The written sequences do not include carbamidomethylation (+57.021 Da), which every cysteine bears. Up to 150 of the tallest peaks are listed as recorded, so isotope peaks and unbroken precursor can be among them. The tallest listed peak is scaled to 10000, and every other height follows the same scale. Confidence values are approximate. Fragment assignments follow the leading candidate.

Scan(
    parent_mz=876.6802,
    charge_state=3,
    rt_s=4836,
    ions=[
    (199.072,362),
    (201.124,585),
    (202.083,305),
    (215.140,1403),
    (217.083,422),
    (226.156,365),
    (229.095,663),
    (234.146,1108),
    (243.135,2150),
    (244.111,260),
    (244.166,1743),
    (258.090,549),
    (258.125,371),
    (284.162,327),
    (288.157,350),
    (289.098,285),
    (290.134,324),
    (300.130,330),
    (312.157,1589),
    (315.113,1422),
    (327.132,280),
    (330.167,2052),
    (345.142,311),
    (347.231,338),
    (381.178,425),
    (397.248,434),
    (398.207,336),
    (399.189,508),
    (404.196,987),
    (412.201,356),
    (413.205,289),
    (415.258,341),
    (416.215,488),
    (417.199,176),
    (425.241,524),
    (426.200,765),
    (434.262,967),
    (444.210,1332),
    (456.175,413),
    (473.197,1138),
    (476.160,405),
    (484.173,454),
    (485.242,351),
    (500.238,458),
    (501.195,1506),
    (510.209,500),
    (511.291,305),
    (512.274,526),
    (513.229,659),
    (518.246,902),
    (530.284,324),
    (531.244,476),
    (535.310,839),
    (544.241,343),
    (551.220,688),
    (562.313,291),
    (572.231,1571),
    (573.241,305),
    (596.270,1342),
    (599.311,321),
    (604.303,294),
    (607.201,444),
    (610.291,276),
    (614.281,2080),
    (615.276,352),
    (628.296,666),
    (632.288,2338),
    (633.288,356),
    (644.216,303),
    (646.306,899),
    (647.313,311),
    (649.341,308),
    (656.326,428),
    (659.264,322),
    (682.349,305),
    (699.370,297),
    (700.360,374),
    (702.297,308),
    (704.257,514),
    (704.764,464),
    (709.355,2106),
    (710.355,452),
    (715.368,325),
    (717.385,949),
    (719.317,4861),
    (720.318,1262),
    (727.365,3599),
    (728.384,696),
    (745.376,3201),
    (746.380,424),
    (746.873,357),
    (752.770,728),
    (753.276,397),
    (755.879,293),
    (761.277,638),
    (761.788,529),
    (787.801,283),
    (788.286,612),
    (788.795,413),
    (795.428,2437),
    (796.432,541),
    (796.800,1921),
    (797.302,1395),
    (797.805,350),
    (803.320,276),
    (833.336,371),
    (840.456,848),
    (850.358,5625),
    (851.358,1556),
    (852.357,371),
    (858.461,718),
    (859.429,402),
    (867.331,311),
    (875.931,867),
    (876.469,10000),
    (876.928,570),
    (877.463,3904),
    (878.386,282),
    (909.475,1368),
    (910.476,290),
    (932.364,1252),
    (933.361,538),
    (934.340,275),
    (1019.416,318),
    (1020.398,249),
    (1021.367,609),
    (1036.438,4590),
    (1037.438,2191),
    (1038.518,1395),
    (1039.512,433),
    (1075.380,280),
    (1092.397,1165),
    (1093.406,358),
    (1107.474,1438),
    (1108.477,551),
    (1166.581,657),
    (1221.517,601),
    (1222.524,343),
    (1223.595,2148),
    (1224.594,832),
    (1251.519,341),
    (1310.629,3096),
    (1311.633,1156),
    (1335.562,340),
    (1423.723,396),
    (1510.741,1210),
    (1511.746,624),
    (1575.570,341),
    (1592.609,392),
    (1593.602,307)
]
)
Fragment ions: 244.166 y2, 404.196 y3, 518.246 y4, 632.288 y5, 719.317 y6, 850.358 y7, 1036.438 y8, 1107.474 y9, 1221.517 y10, 1335.562 y11, 258.090 b2, 315.113 b3, 501.195 b4, 572.231 b5, 659.264 b6, 803.320 b8, 932.364 b9, 1092.397 b10, 1592.609 b15, 226.156 y2-H2O, 702.297 y6-NH3, 833.336 y7-NH3, 1019.416 y8-NH3, 510.209 y8-NH3^2, 1020.398 y18-NH3^2, 1575.570 b15-NH3, 473.197 a4, 300.130 NNA internal, 412.201 PGWA internal, 476.160 CSNN internal, 633.288 y5 M+1, 720.318 y6 M+1, 851.358 y7 M+1, 852.357 y7 M+2, 933.361 b9 M+1, 1037.438 y8 M+1, 1093.406 b10 M+1, 1108.477 y9 M+1, 1222.524 y10 M+1, 1593.602 b15 M+1
Peptide call: CPGWASSGECSNNNAWMSNNCPK (near certain)
Elemental formula: C105H154N34O38S4 | Precursor mass error: +5.4 ppm | Intensity explained: 33% | Backbone bonds with an ion: 18 of 22

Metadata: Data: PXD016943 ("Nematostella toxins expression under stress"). The biological source of the sample is Nematostella vectensis. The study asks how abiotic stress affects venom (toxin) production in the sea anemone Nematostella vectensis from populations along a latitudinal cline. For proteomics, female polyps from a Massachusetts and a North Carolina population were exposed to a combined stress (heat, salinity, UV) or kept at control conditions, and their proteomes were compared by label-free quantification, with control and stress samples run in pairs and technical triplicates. Sample details: material: whole polyps (3 females pooled); strain: North Carolina population; treatment: control (20 °C, normal conditions). Digestion protease: trypsin. Acquired on Q Exactive with HCD.